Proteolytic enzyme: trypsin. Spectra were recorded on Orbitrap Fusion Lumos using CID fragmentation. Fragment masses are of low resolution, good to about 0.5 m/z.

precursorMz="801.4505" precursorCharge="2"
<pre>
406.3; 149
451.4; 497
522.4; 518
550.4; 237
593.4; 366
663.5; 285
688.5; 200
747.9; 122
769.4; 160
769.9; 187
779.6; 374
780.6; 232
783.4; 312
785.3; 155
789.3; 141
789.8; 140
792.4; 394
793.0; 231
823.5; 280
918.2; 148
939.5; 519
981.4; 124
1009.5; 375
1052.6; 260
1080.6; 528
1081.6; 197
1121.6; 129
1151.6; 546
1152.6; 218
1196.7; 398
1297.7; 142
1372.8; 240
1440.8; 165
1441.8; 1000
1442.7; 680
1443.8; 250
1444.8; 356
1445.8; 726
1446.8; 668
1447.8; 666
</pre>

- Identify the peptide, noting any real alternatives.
  [+304.2071]-TGSIC[+57.0215]WAAK[+304.2071]
ID confidence: 99%
Could also be: n/a

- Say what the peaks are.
  b1 at 406.3, y1 at 451.4, y2 at 522.4, b3 at 550.4, y3 at 593.4, b4 at 663.5, y4 at 779.6, y4+i at 780.6, prec-H2O^2 at 792.4, b5 at 823.5, y5 at 939.5, b6 at 1009.5, y6 at 1052.6, b7 at 1080.6, b7+i at 1081.6, y7-H2O at 1121.6, b8 at 1151.6, b8+i at 1152.6, y8 at 1196.7